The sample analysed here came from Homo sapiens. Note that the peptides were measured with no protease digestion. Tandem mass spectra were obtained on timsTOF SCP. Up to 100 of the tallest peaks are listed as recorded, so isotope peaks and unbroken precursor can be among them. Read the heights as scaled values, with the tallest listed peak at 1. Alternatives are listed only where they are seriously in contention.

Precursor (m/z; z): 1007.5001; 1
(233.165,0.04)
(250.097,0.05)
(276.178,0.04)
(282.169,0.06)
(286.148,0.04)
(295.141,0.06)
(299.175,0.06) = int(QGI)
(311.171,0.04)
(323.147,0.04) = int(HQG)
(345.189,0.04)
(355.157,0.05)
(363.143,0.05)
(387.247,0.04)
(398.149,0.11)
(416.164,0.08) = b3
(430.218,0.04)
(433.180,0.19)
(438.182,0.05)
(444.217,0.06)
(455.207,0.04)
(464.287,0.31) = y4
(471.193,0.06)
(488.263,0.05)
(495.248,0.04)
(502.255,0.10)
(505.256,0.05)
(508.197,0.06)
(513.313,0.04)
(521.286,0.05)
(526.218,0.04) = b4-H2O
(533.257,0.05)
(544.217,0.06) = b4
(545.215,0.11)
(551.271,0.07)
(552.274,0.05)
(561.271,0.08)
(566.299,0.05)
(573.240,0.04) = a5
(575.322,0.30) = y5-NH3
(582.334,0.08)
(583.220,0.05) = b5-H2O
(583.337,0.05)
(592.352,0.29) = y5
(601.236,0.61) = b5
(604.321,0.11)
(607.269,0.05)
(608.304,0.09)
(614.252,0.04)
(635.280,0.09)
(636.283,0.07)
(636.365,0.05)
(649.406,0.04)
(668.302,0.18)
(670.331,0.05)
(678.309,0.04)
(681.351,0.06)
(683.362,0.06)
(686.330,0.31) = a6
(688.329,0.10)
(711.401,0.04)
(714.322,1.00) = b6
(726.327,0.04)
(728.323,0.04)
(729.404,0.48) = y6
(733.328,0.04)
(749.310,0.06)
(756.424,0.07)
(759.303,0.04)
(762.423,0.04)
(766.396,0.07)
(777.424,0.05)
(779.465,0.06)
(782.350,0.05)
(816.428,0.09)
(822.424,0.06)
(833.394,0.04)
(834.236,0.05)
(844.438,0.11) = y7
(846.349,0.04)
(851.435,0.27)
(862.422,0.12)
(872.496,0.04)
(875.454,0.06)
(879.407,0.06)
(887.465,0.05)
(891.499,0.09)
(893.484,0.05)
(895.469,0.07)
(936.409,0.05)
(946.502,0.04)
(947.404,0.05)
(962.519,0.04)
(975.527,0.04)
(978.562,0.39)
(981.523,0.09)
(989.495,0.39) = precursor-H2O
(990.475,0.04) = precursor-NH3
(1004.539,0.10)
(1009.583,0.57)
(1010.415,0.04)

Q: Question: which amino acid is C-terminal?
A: Lysine (K).

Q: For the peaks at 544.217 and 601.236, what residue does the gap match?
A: The gap comes to 57.019. The residue that fits is glycine (G), residue mass 57.021.

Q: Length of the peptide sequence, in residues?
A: 8 residues long.

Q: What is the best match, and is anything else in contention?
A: YDHQGIFK
Probability: 0.99
Close rivals: none

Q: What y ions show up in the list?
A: y4, y5, y6 and y7.